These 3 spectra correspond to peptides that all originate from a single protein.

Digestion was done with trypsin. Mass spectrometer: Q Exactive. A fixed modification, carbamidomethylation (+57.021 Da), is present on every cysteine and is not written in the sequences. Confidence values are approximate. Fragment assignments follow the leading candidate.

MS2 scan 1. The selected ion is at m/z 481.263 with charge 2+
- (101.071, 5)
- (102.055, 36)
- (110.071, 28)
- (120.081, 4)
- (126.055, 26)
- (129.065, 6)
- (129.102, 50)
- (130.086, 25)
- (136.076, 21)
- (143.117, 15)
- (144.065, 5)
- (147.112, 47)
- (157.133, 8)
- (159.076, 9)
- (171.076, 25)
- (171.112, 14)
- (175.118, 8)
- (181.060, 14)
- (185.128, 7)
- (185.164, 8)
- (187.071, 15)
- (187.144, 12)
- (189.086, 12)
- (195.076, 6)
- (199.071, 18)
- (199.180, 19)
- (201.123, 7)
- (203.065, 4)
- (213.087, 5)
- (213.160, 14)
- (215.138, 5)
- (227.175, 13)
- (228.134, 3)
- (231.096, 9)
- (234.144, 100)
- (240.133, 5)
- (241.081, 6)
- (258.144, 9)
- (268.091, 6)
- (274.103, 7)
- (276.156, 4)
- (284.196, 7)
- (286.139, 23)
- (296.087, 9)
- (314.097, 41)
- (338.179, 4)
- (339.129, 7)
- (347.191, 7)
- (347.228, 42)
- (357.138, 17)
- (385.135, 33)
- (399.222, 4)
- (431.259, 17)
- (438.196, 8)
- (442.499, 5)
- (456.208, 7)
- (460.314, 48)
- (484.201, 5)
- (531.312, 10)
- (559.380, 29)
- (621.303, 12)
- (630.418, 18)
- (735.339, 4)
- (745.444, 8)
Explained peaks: 147.112: y1, 234.144: y2, 347.228: y3, 460.314: y4, 559.380: y5, 630.418: y6, 745.444: y7, 129.102: y1-H2O, 130.086: y1-NH3, 199.071: b2-H2O, 314.097: b3-H2O, 385.135: b4-H2O, 484.201: b5-H2O, 102.055: a1, 189.086: a2, 143.117: internal AV-CO, 159.076: internal DA-CO, 171.112: internal AV, 185.164: internal VL-CO, 187.071: internal DA, 199.180: internal LL-CO, 201.123: internal LS, 203.065: internal SD, 213.160: internal VL, 227.175: internal LL, 274.103: internal SDA, 284.196: internal AVL, 286.139: internal DAV, 399.222: internal DAVL
Candidate: ESDAVLLSK
Estimated probability: 0.99

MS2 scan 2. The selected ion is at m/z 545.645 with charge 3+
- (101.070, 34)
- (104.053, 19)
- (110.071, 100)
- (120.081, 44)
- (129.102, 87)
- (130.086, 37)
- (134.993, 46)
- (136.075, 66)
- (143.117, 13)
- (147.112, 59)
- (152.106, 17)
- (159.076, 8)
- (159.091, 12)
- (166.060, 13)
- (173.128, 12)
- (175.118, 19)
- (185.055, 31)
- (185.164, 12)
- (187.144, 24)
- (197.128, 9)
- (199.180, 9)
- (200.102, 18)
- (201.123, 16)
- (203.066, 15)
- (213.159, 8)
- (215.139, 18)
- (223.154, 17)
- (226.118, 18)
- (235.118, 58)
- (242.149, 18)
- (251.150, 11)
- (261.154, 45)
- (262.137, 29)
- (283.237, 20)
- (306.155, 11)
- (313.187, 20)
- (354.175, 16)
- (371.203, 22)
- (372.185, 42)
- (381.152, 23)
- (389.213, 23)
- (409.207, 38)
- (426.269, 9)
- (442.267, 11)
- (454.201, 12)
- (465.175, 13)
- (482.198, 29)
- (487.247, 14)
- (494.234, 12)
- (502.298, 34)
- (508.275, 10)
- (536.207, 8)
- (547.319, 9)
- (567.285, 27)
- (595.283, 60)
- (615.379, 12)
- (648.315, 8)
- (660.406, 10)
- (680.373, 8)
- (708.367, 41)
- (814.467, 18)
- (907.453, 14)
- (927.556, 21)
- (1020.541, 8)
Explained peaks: 147.112: y1, 261.154: y2, 389.213: y3, 502.298: y4, 615.379: y5, 814.467: y7, 927.556: y8, 215.139: b2, 595.283: b5, 708.367: b6, 1020.541: b9, 129.102: y1-H2O, 130.086: y1-NH3, 371.203: y3-H2O, 372.185: y3-NH3, 197.128: b2-H2O, 187.144: a2, 567.285: a5, 680.373: a6, 313.187: internal IAQ, 381.152: internal DQH, 426.269: internal IIAQ, 482.198: internal TDQH, 494.234: internal DQHI, 101.070: imm. Q, 110.071: imm. H
Candidate: LTDQHIIAQIIQNK
Estimated probability: 0.99

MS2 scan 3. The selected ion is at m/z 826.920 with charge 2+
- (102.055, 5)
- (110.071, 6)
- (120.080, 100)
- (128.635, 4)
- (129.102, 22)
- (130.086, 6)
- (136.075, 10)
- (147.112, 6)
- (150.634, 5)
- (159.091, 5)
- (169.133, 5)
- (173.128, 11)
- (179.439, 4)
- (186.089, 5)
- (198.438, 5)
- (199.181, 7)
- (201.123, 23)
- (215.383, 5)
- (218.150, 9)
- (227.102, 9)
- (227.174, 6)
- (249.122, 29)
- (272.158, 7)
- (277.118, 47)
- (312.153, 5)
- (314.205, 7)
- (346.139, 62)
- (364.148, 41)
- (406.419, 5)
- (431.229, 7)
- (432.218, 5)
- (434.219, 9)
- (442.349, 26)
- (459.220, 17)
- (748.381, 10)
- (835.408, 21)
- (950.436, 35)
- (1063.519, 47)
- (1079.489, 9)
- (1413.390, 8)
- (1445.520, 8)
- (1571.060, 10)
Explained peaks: 147.112: y1, 218.150: y2, 434.219: y4, 748.381: y8, 835.408: y9, 950.436: y10, 1063.519: y11, 277.118: b2, 364.148: b3, 129.102: y1-H2O, 130.086: y1-NH3, 201.123: y2-NH3, 346.139: b3-H2O, 459.220: b4-H2O, 249.122: a2, 199.181: internal LI-CO, 227.174: internal LI, 314.205: internal SLI, 102.055: imm. E, 120.080: imm. F
Candidate: FESLIIDSGGSLSEAK
Estimated probability: 0.99

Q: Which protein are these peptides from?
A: Fibronectin type-III domain-containing protein (HMPREF9195_00686, A0AA87NTW4, Treponema medium).

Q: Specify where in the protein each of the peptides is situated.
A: LTDQHIIAQIIQNK (167-180), ESDAVLLSK (246-254), FESLIIDSGGSLSEAK (303-318).

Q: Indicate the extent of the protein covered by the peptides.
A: covered=39; length=496 residues; coverage=8%